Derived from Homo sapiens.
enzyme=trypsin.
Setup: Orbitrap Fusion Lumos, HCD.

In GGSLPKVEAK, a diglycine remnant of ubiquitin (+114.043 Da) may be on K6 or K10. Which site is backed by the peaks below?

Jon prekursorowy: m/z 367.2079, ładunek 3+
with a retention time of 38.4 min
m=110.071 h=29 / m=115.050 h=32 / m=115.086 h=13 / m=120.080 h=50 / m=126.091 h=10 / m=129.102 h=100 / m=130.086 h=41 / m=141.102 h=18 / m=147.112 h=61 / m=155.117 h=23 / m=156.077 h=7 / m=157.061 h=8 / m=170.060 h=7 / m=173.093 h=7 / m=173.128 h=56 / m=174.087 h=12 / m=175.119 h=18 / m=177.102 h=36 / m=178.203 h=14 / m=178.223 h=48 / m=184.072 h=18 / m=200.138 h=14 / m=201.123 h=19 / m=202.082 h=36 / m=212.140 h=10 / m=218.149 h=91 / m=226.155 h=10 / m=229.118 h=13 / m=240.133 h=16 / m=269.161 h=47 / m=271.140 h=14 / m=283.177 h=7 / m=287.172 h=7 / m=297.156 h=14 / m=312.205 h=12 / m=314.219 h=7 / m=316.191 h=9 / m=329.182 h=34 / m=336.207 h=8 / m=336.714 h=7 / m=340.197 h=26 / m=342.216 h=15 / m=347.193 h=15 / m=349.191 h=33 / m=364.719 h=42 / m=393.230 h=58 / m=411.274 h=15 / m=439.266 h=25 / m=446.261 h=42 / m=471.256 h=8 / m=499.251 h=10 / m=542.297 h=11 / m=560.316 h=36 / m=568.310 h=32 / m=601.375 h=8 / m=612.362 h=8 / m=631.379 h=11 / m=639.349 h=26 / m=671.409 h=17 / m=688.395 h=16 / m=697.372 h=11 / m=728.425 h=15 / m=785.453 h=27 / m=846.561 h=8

The modification lies on K6, hence GGSLPK(gg)VEAK. Placement on K6 fits y1 at 147.112, y2 at 218.149 and y4 at 446.261; placement on K10 does not.

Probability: 0.99
Labelled peaks: 147.112: y1, 218.149: y2, 347.193: y3, 446.261: y4, 688.395: y5, 785.453: y6, 393.230: y6++, 115.050: b2, 202.082: b3, 129.102: y1-H2O, 130.086: y1-NH3, 200.138: y2-H2O, 201.123: y2-NH3, 329.182: y3-H2O, 184.072: b3-H2O, 297.156: b4-H2O, 174.087: a3, 439.266: int PK(gg)V, 471.256: int K(gg)VE, 568.310: int PK(gg)VE, 639.349: int PK(gg)VEA